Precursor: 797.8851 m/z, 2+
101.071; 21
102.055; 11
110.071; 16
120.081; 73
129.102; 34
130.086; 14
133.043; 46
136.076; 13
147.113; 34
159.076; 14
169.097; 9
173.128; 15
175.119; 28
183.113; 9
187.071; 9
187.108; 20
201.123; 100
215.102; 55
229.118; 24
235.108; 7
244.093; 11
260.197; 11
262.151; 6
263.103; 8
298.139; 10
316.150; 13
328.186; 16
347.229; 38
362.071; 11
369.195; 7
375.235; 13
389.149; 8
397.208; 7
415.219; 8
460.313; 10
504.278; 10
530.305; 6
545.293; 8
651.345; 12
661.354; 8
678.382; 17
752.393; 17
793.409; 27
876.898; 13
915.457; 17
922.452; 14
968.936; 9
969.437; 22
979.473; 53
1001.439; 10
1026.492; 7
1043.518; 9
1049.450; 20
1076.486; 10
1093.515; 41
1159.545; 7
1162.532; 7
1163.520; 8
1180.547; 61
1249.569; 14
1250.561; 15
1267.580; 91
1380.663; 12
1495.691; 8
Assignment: VDISSNGEDW(+31.99)ISLK
Probability: 0.90
Calculated monoisotopic mass: 1593.7522 Da | Cleavages seen: 13 of 13 | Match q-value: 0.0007 | Protein: Neuropilin-1 (Nrp1, P97333) | Neutral mass: 1593.756 Da | Residues whose order the peaks leave open: none
Peak identities: 102.055 = imm(E); 129.102 = y1-18; 130.086 = y1-17; 147.113 = y1; 159.076 = internal GE-28; 173.128 = internal IS-28; 183.113 = internal IS-18; 187.071 = internal GE; 187.108 = a2; 201.123 = internal IS; 215.102 = b2; 229.118 = internal DI; 260.197 = y2; 298.139 = internal DIS-18; 316.150 = internal DIS; 328.186 = b3; 347.229 = y3; 397.208 = b4-18; 415.219 = b4; 460.313 = y4; 661.354 = y5-17; 678.382 = y5; 793.409 = y6; 922.452 = y7; 979.473 = y8; 1076.486 = y9-17; 1093.515 = y9; 1162.532 = y10-18; 1163.520 = y10-17; 1180.547 = y10; 1249.569 = y11-18; 1250.561 = y11-17; 1267.580 = y11; 1380.663 = y12; 1495.691 = y13

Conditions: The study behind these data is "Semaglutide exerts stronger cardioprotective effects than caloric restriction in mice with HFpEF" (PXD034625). The sample was obtained from Mus musculus. Proteins from plasma digested with trypsin, peptides fractionated offline (Dionex Ultimate 3000), separated by Easy-nLC 1200 and measured on Orbitrap Exploris 480 or Q Exactive HF; DDA library runs, DIA for samples. Sample details: material: blood plasma. Enzyme: trypsin. Fragmentation was done with HCD.